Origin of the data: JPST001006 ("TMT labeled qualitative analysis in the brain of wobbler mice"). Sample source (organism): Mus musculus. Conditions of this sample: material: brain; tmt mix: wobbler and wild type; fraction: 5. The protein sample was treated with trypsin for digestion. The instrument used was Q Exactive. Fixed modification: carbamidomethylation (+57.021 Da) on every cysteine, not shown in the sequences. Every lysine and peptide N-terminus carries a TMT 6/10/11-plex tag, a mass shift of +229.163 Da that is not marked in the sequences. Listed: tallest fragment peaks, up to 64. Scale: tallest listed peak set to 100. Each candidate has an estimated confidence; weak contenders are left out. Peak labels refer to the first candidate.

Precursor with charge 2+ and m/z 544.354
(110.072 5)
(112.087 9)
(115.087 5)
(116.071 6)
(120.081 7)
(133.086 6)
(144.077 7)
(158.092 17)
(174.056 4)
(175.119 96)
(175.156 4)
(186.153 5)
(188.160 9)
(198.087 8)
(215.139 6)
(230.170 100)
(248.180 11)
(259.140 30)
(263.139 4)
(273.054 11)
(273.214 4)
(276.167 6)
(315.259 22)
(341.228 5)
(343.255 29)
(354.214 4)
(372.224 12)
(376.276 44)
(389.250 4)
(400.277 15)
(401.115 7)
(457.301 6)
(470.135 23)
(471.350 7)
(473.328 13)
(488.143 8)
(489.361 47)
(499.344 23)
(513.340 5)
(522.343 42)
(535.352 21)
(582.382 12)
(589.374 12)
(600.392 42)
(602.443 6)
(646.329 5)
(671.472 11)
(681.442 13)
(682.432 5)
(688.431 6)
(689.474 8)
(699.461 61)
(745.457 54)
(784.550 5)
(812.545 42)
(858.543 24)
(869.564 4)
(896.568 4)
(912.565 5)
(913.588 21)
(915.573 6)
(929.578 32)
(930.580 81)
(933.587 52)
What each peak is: y1 +R 175.119 | y2 +T 276.167 | y3 +L 389.250 | y6 +VTV 688.431 | y7 +G 745.457 | b1 +L 343.255 | b2 +G 400.277 | b3 +V 499.344 | b4 +T 600.392 | b5 +V 699.461 | b6 +L 812.545 | b7 +T 913.588 | y1-NH3 158.092 | y2-NH3 259.140 | y3-NH3 372.224 | b4-H2O 582.382 | a1 315.259 | a3 471.350 | a6 784.550 | precursor-H2O++ 535.352 | LT internal 215.139 | imm(R-NH3) 112.087 | intact tag 230.170
Possible identities:
  LGVTVLTR [almost certain]
Modifications: only the fixed ones | Calculated monoisotopic mass: 1086.6964 Da | Share of listed intensity explained: 53% | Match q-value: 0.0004 | Protein's organism: Mus musculus | Observed mass: 1086.693 Da | Residues whose order the peaks leave open: none